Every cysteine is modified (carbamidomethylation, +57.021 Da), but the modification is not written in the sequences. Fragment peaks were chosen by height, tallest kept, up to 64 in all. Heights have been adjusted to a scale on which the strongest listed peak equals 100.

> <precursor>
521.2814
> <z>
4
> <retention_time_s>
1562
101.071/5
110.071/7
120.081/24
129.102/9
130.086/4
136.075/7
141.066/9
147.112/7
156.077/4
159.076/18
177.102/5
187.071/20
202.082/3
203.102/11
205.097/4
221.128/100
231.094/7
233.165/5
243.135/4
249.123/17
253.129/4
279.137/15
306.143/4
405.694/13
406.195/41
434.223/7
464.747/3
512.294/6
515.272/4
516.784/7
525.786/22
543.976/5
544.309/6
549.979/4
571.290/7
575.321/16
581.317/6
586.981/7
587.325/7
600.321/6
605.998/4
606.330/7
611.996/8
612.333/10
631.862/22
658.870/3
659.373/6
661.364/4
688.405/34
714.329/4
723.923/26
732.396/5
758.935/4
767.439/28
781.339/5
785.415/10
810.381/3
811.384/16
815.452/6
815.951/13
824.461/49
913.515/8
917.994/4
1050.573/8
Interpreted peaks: 147.112 = y1, 434.223 = y4, 785.415 = y7, 913.515 = y8, 1050.573 = y9, 525.786 = y9++, 575.321 = y10++, 631.862 = y11++, 688.405 = y12++, 723.923 = y13++, 767.439 = y14++, 824.461 = y15++, 549.979 = y15+++, 611.996 = y17+++, 249.123 = b2, 306.143 = b3, 129.102 = y1-H2O, 130.086 = y1-NH3, 815.452 = y15-H2O++, 221.128 = a2, 141.066 = int. SA-H2O, 159.076 = int. SA, 177.102 = int. FG-CO, 187.071 = int. GE, 202.082 = int. NS, 205.097 = int. FG, 110.071 = imm H, 120.081 = imm F, 612.333 = y17+++ M+1
Leading candidate: TFGENSALLVHKTIHTGEK (confidence 0.99)
Chemical formula: C92H148N26O29; Monoisotopic mass: 2081.0906 Da; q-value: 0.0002; Measured neutral mass: 2081.096 Da; Residues whose order the peaks leave open: T1-F2, T13-H15, T16-E18

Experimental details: Spectra were acquired by HCD fragmentation; the instrument was Orbitrap Fusion ETD. Sample: chemically synthesised peptides.